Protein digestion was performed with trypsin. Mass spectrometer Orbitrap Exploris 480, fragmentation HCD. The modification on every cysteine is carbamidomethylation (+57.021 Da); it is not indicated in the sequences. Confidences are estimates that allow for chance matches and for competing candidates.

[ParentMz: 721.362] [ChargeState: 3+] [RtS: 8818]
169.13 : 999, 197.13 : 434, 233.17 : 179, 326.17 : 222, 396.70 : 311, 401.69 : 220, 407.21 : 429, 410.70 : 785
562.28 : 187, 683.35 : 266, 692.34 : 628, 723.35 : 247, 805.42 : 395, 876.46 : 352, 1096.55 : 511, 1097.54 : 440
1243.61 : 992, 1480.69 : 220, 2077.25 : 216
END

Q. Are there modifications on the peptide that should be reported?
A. Modifications to report: none.

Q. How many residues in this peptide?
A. A total of 20 residues.

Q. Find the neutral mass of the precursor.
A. 2161.064 Da. Working: subtract the proton mass 1.00728 from the m/z, then multiply by 3.

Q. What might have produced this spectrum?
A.
1. PVEQAASHVFGYAIGLDMTR, very strong

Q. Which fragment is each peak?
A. a2 169.13; y11 1243.61; b8^2 410.70; y6 692.34; y10 1096.55; b2 197.13; y3 407.21; y7 805.42; y8 876.46; b7 683.35; b3 326.17; b8-H2O^2 401.69; b11^2 562.28